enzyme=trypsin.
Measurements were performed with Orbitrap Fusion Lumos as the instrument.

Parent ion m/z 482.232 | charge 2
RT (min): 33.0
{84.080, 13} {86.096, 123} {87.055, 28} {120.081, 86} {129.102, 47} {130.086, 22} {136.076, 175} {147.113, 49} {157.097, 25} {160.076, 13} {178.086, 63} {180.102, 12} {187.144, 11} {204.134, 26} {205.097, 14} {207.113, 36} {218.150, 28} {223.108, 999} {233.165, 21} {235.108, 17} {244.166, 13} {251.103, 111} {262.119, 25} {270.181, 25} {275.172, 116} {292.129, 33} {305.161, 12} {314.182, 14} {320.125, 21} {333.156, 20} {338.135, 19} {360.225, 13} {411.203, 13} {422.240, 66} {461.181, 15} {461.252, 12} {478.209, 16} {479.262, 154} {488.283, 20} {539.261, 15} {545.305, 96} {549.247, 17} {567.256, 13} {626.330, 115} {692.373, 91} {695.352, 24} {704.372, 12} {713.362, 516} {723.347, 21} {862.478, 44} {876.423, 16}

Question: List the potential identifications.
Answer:
  SYSFGFGAK: 99%

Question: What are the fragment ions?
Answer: 84.080: imm(K-17); 120.081: imm(F); 129.102: y1-18; 130.086: y1-17; 136.076: imm(Y); 147.113: y1; 205.097: int. FG; 207.113: int. SF-28; 218.150: y2; 223.108: a2; 235.108: int. SF; 251.103: b2; 262.119: int. GFG; 275.172: y3; 292.129: int. SFG; 320.125: b3-18; 333.156: int. GFGA; 338.135: b3; 422.240: y4; 479.262: y5; 626.330: y6; 695.352: y7-18; 713.362: y7; 876.423: y8

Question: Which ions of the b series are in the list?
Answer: b2 and b3.

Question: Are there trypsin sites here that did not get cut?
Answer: Zero.

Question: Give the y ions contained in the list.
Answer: y1, y2, y3, y4, y5, y6, y7 and y8.